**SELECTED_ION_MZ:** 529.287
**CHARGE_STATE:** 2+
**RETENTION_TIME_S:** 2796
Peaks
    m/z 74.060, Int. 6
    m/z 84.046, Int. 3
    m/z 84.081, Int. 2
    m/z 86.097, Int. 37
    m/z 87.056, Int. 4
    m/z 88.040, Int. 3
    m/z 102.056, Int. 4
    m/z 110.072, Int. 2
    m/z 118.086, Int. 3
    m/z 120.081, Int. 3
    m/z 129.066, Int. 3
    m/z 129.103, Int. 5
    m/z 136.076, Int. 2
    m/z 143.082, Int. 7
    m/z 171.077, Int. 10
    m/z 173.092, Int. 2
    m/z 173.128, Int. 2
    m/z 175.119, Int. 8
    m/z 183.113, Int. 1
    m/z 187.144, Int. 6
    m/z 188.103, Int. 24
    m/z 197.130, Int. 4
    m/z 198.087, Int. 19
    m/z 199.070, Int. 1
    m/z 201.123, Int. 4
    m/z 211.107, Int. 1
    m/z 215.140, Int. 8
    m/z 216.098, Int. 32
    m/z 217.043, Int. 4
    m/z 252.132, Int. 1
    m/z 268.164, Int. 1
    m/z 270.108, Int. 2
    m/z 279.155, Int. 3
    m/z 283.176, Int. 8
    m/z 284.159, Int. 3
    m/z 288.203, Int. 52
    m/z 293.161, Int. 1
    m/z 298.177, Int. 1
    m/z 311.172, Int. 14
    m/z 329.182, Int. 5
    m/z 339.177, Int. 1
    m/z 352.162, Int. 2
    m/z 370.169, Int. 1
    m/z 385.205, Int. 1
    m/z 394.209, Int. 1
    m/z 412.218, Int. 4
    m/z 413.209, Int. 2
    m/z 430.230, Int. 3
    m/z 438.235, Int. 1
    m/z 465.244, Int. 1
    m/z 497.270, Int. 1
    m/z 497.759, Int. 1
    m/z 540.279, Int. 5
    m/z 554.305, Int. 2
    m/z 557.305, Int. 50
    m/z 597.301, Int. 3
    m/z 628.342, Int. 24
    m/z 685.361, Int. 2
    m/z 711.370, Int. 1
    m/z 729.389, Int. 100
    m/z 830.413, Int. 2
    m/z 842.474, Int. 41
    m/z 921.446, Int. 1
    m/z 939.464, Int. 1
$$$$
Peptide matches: {"NTITAPGDLR": "98%"}
Modified residues: none; Share of listed intensity explained: 82%; Bonds covered: 6 of 9; Protein: E3 ubiquitin-protein ligase RNF220 (RNF220, Q5VTB9); Measured neutral mass: 1056.559 Da; Stretches of unproven order: N1-T2, P6-D8
Peaks accounted for: 74.060 -> imm(T), 86.097 -> imm(L/I), 87.056 -> a1, 88.040 -> imm(D), 173.092 -> internal TA, 175.119 -> y1, 187.144 -> internal TI-CO, 188.103 -> a2, 197.130 -> internal TI-H2O, 198.087 -> b2-H2O, 199.070 -> b2-NH3, 215.140 -> internal TI, 216.098 -> b2, 270.108 -> internal PGD, 279.155 -> y5 2+, 288.203 -> y2, 311.172 -> b3-H2O, 329.182 -> b3, 412.218 -> b4-H2O, 430.230 -> b4, 540.279 -> y5-NH3, 557.305 -> y5, 628.342 -> y6, 729.389 -> y7, 842.474 -> y8

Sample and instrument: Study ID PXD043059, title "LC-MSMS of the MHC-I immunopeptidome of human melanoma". The biological material was derived from Homo sapiens. Recorded for this sample: extract: MHC class I immunoprecipitated peptides. Take into account that no protease digestion was applied to these peptides. Run on orbitrap.